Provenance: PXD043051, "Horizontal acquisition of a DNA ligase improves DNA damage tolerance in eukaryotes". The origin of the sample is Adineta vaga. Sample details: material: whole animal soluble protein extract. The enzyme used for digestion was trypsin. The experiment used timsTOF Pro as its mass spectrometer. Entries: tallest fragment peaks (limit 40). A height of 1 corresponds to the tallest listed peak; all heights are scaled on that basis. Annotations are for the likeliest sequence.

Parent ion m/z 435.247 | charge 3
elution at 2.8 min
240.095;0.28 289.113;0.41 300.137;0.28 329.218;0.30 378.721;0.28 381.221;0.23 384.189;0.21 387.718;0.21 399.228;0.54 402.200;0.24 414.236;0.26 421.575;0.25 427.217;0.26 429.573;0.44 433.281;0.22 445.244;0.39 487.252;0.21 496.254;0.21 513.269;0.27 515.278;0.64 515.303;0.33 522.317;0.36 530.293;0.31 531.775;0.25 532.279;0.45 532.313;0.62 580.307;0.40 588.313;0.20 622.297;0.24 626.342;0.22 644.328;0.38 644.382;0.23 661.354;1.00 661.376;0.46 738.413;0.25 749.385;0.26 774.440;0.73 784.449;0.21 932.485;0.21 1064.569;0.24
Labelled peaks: 289.11 int(SSN), 329.22 b3, 378.72 y6-H2O²⁺, 387.72 y6²⁺, 399.23 b4-NH3, 402.20 int(ISSN), 429.57 parent-NH3³⁺, 513.27 b5-NH3, 515.28 y4-NH3, 530.29 b5, 531.78 y9²⁺, 532.31 y4, 588.31 y10²⁺, 626.34 b6-NH3, 644.33 y5-NH3, 661.35 y5, 774.44 y6
Best candidate: KISSNLEQEKK, 99%
Mods: none
Molecular formula: C55H98N16O20
Theoretical neutral mass: 1302.7143 Da
Explained intensity: 52%
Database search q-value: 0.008
Order taken from the database: S4-N5, Q8-K11